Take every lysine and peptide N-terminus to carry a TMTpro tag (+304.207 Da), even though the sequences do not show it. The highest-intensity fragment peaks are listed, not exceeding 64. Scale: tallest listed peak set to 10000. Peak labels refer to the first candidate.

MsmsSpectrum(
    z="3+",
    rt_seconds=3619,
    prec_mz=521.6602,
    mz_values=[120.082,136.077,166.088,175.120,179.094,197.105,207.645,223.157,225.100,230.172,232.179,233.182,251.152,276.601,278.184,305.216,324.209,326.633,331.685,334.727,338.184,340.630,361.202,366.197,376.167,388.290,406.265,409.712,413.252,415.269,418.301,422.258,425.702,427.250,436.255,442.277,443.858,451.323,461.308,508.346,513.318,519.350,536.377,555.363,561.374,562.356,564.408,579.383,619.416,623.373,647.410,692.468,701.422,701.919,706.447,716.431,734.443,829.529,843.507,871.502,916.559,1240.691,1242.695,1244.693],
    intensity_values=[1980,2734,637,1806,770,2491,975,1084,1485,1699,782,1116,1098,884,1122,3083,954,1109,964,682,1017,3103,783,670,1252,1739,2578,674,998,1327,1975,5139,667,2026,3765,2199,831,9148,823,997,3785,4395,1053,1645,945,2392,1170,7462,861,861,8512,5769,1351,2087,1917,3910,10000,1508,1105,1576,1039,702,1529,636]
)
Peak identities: y1 451.323, y2 579.383, y3 692.468, y4 829.529, y4^2 415.269, y5 916.559, b1 406.265, b2 519.350, b3 647.410, b4 734.443, b5 871.502, b5^2 436.255, y2-18 561.374, y2-17 562.356, b4-18 716.431, b5-18^2 427.250, a3 619.416, a4 706.447, a5 843.507, internal SH-28 197.105, internal HL-28 223.157, internal SH 225.100, internal HL 251.152, internal SHL 338.184, whole tag 305.216
Proposed sequence: TLQSHLQK [confident]
Mods: only the fixed ones; Molecular formula: C57[13C]14H121N15[15N]4O19; Monoisotopic mass: 1561.9437 Da; Intensity explained: 59%; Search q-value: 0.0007; Taxon: Mus musculus

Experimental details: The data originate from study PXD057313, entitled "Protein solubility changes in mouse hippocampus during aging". Organism(s): Mus musculus. Sample conditions: run type: fraction series; material: hippocampus; fraction: 8. Digestion of the proteins employed trypsin. Instrument: Orbitrap Exploris 480; fragmentation: HCD.